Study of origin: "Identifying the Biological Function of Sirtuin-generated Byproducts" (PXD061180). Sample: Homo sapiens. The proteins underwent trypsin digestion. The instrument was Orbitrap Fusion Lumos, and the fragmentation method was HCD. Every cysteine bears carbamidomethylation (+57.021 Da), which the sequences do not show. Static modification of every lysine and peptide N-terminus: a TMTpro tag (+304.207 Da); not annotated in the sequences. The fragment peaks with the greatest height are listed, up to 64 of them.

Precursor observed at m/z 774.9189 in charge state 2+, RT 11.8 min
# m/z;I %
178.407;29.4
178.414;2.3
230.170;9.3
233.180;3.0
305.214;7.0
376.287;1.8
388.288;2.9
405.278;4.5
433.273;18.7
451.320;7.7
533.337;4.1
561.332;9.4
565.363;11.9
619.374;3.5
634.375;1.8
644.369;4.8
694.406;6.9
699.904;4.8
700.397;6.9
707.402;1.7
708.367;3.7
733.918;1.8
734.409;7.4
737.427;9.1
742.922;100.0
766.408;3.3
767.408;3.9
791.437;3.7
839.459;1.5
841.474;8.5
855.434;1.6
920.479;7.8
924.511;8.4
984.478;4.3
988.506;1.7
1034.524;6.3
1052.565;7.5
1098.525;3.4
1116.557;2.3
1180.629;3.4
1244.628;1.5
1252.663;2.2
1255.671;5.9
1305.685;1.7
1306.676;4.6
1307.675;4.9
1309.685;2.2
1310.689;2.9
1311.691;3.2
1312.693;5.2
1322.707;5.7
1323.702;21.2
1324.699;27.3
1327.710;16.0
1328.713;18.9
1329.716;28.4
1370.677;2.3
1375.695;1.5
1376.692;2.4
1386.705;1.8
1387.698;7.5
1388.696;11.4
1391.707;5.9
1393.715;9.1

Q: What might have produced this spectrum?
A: QQM[Oxidation]FENK (prob. 99%)

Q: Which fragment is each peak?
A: {"precursor-CH4SO^2": 742.922, "b1": 433.273, "y2": 565.363, "b2": 561.332, "y4": 841.474, "y5-CH4SO": 924.511, "b5-CH4SO": 920.479, "y1": 451.320, "y6-CH4SO": 1052.565, "cleaved tag": 305.214, "y3": 694.406, "b6-CH4SO": 1034.524, "b3-CH4SO": 644.369, "a1": 405.278, "b5": 984.478, "a2": 533.337, "b3": 708.367, "b4-CH4SO": 791.437, "b6": 1098.525, "precursor-NH3^2": 766.408, "y5": 988.506, "b4": 855.434}

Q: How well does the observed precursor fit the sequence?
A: The mass error is -2.0 ppm, as the calculated m/z is 774.9204.

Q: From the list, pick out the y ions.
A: y1, y2, y3, y4 and y5.

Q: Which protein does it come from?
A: STE20-like serine/threonine-protein kinase (SLK, Q9H2G2), residues 478 to 484.

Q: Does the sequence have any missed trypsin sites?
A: None present.